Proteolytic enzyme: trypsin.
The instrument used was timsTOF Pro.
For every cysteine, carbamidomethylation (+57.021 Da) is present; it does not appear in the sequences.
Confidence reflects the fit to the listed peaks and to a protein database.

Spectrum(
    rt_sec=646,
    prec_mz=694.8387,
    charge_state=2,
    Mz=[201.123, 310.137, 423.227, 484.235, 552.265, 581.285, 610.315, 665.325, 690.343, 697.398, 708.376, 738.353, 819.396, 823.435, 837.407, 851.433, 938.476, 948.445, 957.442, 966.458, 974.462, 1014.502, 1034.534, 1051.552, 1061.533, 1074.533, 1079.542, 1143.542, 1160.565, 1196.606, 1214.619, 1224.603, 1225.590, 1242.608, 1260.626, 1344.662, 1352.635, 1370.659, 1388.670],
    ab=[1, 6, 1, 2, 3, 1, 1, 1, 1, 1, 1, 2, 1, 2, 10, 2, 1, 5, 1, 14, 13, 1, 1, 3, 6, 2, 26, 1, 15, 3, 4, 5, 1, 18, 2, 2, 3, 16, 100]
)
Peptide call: EVSVHREEIYQ (prob. 0.99)
Modified residues: none
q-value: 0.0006
Neutral mass: 1387.663 Da
Peptide ends: one end was not made by the enzyme
Stretches of unproven order: E1-V2, S3-V4, H5-R6
Ion assignments:
310.137	y2
423.227	y3
552.265	y4
974.462	y7
1160.565	y9
708.376	b6
837.407	b7
966.458	b8
1079.542	b9
1242.608	b10
957.442	y7-NH3
1143.542	y9-NH3
819.396	b7-H2O
948.445	b8-H2O
1061.533	b9-H2O
1224.603	b10-H2O
1225.590	b10-NH3
201.123	a2
1051.552	a9
1388.670	parent